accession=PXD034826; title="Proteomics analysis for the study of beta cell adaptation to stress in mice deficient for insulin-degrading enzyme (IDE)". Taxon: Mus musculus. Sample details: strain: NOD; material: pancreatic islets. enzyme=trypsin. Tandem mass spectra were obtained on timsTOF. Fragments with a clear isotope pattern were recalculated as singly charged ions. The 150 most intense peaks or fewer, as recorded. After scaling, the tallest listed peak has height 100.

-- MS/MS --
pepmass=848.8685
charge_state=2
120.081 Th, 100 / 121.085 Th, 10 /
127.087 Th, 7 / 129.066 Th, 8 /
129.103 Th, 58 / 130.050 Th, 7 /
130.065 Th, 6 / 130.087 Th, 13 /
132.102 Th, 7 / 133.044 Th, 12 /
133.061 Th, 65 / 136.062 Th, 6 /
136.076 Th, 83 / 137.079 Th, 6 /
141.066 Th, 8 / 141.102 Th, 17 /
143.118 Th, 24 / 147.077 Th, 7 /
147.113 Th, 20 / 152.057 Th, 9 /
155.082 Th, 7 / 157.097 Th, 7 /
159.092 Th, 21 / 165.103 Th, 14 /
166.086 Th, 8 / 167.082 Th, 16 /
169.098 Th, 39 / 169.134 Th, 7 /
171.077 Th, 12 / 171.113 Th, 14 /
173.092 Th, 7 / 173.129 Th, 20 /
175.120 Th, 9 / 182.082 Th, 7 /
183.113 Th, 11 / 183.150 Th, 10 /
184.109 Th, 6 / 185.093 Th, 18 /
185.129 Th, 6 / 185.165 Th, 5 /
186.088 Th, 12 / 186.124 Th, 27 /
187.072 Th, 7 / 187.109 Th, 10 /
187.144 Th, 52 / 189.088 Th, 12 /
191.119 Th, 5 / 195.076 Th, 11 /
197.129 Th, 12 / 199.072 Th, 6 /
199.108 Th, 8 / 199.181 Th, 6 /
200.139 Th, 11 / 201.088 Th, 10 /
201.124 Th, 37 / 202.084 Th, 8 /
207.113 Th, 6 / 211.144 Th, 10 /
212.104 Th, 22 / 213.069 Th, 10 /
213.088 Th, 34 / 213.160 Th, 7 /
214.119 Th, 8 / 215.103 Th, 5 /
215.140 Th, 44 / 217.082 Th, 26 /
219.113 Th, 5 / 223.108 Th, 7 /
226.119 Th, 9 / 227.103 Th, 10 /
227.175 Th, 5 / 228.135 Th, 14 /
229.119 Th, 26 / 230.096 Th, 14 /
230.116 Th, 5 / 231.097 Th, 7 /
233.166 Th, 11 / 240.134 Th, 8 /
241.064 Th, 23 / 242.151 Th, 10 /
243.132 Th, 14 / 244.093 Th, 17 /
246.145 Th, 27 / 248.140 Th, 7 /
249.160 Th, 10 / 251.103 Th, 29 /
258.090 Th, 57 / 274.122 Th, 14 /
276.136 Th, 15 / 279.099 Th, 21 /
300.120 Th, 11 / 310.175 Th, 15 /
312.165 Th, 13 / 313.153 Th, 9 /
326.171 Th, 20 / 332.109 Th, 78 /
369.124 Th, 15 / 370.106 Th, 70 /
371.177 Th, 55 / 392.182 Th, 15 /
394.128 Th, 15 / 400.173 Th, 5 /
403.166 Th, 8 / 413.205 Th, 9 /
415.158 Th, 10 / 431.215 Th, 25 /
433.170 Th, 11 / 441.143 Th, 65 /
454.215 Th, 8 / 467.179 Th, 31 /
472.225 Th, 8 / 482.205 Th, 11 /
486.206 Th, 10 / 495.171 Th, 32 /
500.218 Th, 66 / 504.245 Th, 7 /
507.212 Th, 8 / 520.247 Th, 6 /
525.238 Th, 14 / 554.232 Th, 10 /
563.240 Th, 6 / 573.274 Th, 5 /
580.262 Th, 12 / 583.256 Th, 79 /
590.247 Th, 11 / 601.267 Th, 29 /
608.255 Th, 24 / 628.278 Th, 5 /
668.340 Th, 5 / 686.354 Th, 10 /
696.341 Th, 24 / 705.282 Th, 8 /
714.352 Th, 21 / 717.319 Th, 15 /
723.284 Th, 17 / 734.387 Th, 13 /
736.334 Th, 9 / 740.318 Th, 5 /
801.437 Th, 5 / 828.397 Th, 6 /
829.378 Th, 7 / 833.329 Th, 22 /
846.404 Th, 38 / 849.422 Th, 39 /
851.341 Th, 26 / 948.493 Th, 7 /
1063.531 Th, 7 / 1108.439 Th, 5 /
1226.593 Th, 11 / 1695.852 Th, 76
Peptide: TDDYLDQPC[+57.0215]LETIN (prob. 99%)
PTMs: carbamidomethylation on C9 | Molecular formula: C71H109N17O29S | Error: -4.3 ppm | Intensity explained: 30% | Protein: Rab GDP dissociation inhibitor alpha (Gdi1, P50396) | Position in protein: 194-207 | Taxon: Mus musculus | Observed mass: 1695.722 Da
Fragment annotation:
133.044	immonium C(cam)
133.061	y(1)
136.076	immonium Y
137.079	immonium Y 13C
189.088	a(2)
199.072	b(2)-H2O
217.082	b(2)
228.135	y(2)-H2O
229.119	y(2)-NH3
246.145	y(2)
332.109	b(3)
371.177	int. PC[+57.0215]L
392.182	int. DYL
394.128	int. DDY
403.166	int. C[+57.0215]LE
467.179	a(4)
495.171	b(4)
500.218	int. PC[+57.0215]LE
507.212	int. DDYL
580.262	a(5)
590.247	b(5)-H2O
601.267	int. PC[+57.0215]LET
608.255	b(5)
714.352	int. PC[+57.0215]LETI
723.284	b(6)
828.397	y(7)-H2O
829.378	y(7)-NH3
833.329	b(7)-H2O
846.404	y(7)
851.341	b(7)